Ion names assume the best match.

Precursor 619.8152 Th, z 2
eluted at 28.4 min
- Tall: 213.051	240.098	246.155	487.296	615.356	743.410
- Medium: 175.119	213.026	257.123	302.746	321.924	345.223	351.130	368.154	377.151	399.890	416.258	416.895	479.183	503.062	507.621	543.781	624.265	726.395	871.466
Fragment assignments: 175.119 y1, 240.098 b2, 246.155 y2, 257.123 int. QQ, 345.223 y3, 351.130 b3-NH3, 368.154 b3, 416.258 y4, 479.183 b4-NH3, 487.296 y5, 615.356 y6, 624.265 b5, 726.395 y7-NH3, 743.410 y7, 871.466 y8
Best match: [Gln->pyro-Glu]-QQQQQQAAVAR
Estimated probability: 99%
Next best: n/a
Modified residues: cyclisation to pyroglutamate on the N-terminus
Calculated monoisotopic mass: 1237.6163 Da
Precursor mass error: -0.4 ppm
Explained intensity: 63%
Backbone bonds with an ion: 9 of 10
Species: Chlamydomonas reinhardtii

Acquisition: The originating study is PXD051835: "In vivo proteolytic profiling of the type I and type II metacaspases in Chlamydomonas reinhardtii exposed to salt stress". Biological source: Chlamydomonas reinhardtii. The digestion used trypsin. Instrument: Q Exactive HF (fragmentation by HCD).